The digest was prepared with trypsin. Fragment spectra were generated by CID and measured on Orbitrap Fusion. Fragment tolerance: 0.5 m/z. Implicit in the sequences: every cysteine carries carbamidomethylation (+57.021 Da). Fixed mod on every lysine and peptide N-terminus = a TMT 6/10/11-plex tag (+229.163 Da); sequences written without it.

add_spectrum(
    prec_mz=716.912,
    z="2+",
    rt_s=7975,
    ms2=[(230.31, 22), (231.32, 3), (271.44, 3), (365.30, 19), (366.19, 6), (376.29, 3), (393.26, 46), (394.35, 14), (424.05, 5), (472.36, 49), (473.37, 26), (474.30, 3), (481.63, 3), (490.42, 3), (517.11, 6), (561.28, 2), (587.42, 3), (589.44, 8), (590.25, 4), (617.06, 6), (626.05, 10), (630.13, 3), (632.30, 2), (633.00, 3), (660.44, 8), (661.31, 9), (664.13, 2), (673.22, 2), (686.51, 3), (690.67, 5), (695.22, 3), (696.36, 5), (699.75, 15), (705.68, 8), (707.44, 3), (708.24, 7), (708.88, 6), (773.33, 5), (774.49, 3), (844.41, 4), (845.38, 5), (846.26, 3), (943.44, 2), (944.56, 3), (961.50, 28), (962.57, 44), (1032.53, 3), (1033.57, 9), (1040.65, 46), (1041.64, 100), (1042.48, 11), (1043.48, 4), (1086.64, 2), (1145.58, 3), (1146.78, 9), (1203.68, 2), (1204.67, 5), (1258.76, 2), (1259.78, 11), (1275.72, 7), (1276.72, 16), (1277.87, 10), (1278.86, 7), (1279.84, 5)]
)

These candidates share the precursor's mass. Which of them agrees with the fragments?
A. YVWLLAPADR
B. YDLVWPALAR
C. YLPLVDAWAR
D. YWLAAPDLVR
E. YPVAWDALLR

E, which is YPVAWDALLR.

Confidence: 0.99
Fragment matches:
a1: 365.30
b1: 393.26
b1 13C: 394.35
y4: 472.36
b2: 490.42
y5: 587.42
b3: 589.44
b3 13C: 590.25
b4: 660.44
y7: 844.41
b6: 961.50
b7: 1032.53
y9: 1040.65
b8: 1145.58
b9: 1258.76